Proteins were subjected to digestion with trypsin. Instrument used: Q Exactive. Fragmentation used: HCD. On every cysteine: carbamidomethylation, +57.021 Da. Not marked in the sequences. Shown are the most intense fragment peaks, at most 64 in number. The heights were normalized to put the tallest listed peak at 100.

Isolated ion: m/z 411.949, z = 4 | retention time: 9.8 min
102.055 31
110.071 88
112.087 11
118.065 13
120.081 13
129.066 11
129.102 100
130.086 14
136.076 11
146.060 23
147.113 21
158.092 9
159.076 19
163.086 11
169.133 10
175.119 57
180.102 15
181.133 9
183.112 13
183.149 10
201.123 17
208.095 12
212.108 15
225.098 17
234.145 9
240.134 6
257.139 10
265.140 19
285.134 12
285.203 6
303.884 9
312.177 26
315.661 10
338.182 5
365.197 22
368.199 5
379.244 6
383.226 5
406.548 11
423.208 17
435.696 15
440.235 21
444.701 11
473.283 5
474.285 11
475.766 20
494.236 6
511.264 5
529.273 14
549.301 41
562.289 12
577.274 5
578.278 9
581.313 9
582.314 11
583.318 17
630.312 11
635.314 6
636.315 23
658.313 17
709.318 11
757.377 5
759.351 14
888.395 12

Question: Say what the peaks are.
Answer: 175.119 [y1], 312.177 [y2], 440.235 [y3], 630.312 [y4], 315.661 [y4 2+], 759.351 [y5], 888.395 [y6], 444.701 [y6 2+], 494.236 [y7 2+], 285.203 [b2], 529.273 [b4], 265.140 [b4 2+], 658.313 [b5], 757.377 [b6], 158.092 [y1-NH3], 423.208 [y3-NH3], 212.108 [y3-NH3 2+], 435.696 [y6-H2O 2+], 511.264 [b4-H2O], 102.055 [imm. E], 110.071 [imm. H], 112.087 [imm. R-NH3]

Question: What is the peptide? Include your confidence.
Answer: RKEDEVEEW(+3.99)QHR
Conf.: 90%